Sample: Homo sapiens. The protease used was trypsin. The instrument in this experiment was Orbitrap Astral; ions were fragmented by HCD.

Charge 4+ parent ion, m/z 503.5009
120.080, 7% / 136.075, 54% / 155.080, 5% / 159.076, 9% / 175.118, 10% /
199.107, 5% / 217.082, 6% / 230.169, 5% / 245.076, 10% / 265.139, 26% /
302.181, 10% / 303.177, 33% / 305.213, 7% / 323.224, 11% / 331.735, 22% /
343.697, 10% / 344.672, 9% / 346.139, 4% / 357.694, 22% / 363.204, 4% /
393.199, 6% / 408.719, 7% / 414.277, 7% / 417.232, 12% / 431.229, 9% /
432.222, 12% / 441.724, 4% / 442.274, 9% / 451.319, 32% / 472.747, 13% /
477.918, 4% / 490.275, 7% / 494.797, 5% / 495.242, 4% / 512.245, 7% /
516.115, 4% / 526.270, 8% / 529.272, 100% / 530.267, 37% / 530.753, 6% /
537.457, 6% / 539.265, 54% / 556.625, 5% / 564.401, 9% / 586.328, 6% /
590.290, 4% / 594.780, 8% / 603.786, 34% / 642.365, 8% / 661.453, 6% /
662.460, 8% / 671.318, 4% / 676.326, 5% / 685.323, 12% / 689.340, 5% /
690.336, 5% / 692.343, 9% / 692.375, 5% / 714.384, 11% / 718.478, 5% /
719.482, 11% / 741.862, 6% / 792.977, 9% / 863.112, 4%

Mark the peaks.
175.118 y1 +R; 303.177 y2 +Q; 432.222 y3 +E; 529.272 y4 +P; 265.139 y4++; 642.365 y5 +L; 442.274 b1 +[+304.2071]-H; 586.328 b3 +SG; 714.384 b4 +Q; 357.694 b4++; 431.229 b5++ +F; 539.265 b7++ +TD; 603.786 b8++ +E; 685.323 b9++ +Y; 741.862 b10++ +L; 512.245 y4-NH3; 472.747 b6-H2O++; 530.267 b7-H2O++; 530.753 b7-NH3++; 594.780 b8-H2O++; 676.326 b9-H2O++; 414.277 a1; 217.082 internal-TD; 245.076 internal-DE; 120.080 imm F; 136.075 imm Y; 305.213 tag ion

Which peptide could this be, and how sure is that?
1. [+304.2071]-HSGQFTDEYLPEQR (firm)

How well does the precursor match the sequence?
Expected m/z 503.5015; deviation -1.1 ppm.